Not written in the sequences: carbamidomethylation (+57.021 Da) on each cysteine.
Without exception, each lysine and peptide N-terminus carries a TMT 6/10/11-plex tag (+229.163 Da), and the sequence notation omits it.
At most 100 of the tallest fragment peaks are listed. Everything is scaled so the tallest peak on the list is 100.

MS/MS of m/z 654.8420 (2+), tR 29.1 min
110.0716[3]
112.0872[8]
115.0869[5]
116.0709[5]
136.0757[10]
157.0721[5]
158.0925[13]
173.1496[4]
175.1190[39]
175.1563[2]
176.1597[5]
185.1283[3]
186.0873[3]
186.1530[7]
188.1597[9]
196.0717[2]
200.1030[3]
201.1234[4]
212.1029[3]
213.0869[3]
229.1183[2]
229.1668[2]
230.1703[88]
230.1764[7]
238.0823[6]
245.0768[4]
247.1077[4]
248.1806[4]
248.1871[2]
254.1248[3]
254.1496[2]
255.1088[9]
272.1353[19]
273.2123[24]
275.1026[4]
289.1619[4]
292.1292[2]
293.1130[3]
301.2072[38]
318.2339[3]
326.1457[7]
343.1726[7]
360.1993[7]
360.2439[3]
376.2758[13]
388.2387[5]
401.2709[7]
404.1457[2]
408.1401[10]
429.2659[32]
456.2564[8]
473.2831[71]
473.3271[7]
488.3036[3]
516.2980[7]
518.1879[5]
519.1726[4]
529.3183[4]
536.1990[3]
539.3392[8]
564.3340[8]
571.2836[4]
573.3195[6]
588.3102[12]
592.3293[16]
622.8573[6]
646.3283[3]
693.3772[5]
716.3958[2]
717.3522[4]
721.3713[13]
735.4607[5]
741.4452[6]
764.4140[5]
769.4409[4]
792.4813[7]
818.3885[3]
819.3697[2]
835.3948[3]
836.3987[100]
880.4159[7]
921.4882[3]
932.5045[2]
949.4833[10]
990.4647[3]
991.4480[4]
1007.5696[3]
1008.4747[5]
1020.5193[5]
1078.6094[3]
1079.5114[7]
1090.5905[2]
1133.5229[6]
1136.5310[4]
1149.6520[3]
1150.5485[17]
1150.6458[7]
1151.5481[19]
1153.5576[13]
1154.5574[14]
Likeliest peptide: AQYEDIANR - 99%
Monoisotopic mass: 1307.6673 Da; Error: +1.7 ppm; Backbone bonds with an ion: 8 of 8; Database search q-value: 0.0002
Ions assigned:
ion	m/z
imm. R-NH3	112.0872
imm. Y	136.0757
y1-NH3	158.0925
y1	175.1190
int IA	185.1283
int AN	186.0873
int DI-CO	201.1234
int DI	229.1183
tag ion	230.1703
int ED	245.0768
y2-NH3	272.1353
a1	273.2123
int YE-H2O	275.1026
y2	289.1619
int QY	292.1292
int YE	293.1130
b1	301.2072
y3-NH3	343.1726
y3	360.1993
a2	401.2709
int YED	408.1401
b2	429.2659
y4-NH3	456.2564
y4	473.2831
int QYED	536.1990
a3	564.3340
y5-NH3	571.2836
y5	588.3102
b3	592.3293
precursor-NH3^2	646.3283
a4	693.3772
y6	717.3522
b4	721.3713
b5-H2O	818.3885
b5-NH3	819.3697
b5	836.3987
y7	880.4159
a6	921.4882
b6	949.4833
y8-H2O	990.4647
y8-NH3	991.4480
y8	1008.4747
b7	1020.5193
Probably mixed in: ASQGPVYK, 2+, precursor 654.39. Ions: y1 376.2758, b2 388.2387, b3 516.2980, y2 539.3392, b4 573.3195, y4 735.4607, b6 769.4409, y5 792.4813, b7 932.5045, y7 1007.5696

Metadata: Biological source: Homo sapiens. The protein sample was treated with trypsin for digestion. The measurements used Q Exactive HF as the mass spectrometer and HCD for fragmentation.